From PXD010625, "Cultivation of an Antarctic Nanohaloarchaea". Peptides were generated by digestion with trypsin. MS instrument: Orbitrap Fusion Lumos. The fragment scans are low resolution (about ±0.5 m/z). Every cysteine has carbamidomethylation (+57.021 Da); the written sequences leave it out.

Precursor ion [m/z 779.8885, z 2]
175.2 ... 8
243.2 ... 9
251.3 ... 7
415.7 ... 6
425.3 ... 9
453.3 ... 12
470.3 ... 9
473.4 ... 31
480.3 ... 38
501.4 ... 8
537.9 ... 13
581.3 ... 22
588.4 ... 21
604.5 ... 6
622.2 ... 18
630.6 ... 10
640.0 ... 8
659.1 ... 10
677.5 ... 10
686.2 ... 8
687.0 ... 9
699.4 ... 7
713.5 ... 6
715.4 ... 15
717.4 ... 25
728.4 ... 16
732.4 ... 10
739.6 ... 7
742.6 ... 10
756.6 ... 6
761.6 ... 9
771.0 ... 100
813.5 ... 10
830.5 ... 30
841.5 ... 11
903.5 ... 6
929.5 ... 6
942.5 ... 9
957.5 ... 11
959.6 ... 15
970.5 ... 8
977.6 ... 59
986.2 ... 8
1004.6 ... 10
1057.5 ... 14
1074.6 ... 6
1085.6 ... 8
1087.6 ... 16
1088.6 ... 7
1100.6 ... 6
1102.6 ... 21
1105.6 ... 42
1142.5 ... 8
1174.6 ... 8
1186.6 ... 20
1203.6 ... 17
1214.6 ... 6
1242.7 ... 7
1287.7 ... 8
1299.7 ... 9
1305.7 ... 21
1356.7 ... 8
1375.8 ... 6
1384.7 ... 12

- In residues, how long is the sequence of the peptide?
  13 residues long.

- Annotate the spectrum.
  175.2 (y1), 501.4 (y4), 630.6 (y5), 830.5 (y7), 415.7 (y7^2), 959.6 (y8), 480.3 (y8^2), 1074.6 (y9), 537.9 (y9^2), 1203.6 (y10), 659.1 (y11^2), 715.4 (y12^2), 243.2 (b2), 929.5 (b8), 1214.6 (b10), 1384.7 (b12), 813.5 (y7-NH3), 942.5 (y8-NH3), 1057.5 (y9-NH3), 1299.7 (y11-NH3), 1356.7 (a12), 1186.6 (y10-NH3 or a10), 771.0 (prec-H2O^2)

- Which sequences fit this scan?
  {"ELIEDEAEERGIR": "99%"}

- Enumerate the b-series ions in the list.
  b2, b8, b10 and b12.

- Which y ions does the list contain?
  y1, y4, y5, y7, y8, y9, y10, y11 and y12.